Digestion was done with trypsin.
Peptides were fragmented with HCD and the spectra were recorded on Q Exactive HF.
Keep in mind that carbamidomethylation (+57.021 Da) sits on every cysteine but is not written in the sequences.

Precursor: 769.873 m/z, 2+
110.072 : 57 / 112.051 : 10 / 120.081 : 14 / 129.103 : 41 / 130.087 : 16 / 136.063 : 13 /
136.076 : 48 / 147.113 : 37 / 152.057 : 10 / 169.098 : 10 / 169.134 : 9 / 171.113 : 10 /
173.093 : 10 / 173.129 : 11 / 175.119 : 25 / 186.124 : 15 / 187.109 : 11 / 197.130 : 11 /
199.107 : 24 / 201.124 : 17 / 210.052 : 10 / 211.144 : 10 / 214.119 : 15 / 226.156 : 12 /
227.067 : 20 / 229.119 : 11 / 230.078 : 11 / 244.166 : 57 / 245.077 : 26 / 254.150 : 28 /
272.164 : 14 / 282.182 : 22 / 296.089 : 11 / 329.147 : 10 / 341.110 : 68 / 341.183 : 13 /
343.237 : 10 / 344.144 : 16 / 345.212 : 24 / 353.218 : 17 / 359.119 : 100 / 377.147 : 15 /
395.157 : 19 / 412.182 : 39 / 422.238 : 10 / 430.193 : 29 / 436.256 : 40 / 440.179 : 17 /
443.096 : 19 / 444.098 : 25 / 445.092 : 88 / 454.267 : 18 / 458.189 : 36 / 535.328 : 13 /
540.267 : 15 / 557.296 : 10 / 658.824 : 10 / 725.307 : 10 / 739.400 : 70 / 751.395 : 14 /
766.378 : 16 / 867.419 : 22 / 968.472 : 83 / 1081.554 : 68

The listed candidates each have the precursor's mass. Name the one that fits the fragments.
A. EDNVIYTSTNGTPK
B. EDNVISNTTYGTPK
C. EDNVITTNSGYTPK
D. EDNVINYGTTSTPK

C, EDNVITTNSGYTPK.

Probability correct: 99%
Peak assignments: 147.113: y(1); 244.166: y(2); 345.212: y(3); 766.378: y(7); 867.419: y(8); 968.472: y(9); 1081.554: y(10); 245.077: b(2); 359.119: b(3); 458.189: b(4); 129.103: y(1)-H2O; 130.087: y(1)-NH3; 226.156: y(2)-H2O; 227.067: b(2)-H2O; 341.110: b(3)-H2O; 440.179: b(4)-H2O; 430.193: a(4); 171.113: internal TP-CO; 186.124: internal NV-CO; 199.107: internal TP; 214.119: internal NV; 230.078: internal DN; 329.147: internal DNV; 136.076: imm. Y